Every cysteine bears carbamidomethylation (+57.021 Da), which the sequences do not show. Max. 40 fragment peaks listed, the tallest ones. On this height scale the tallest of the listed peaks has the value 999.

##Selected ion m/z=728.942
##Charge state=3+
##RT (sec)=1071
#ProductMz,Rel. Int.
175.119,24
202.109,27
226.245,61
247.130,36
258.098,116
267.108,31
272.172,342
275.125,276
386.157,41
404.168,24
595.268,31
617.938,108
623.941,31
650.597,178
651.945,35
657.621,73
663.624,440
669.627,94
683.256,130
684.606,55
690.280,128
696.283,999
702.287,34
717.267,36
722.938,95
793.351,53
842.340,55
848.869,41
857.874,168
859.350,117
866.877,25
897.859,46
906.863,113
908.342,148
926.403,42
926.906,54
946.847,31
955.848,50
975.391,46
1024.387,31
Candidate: HHES(+79.97)EYGTTHSEDRS(+79.97)PR
P(correct): 0.35
Next best: HHESEYGTTHS(+79.97)EDRS(+79.97)PR, 0.20; HHESEY(+79.97)GTTHSEDRS(+79.97)PR, 0.10; HHESEYGTT(+79.97)HSEDRS(+79.97)PR, 0.10
The peaks do not settle the modification site.
Annotated peaks for the leading candidate:
  175.119 y1
  272.172 y2
  595.268 y4
  955.848 y15++
  1024.387 y16++
  683.256 y16+++
  275.125 b2
  404.168 b3
  842.340 y14-H3PO4++
  906.863 y15-H3PO4++
  946.847 y15-H2O++
  975.391 y16-H3PO4++
  386.157 b3-H2O
  908.342 b15-H3PO4++
  247.130 a2
  696.283 p-H3PO4+++
  722.938 p-H2O+++
  267.108 int HE

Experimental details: This one is from Arabidopsis thaliana. Sample conditions: strain: Col-0; genotype: wild type; material: root; treatment: abscisic acid (ABA); dose: 50 µM; time: 0 min; extract: phosphopeptide enrichment (HAMMOC). The protease used was trypsin. Peptides were fragmented with HCD and the spectra were recorded on Q Exactive.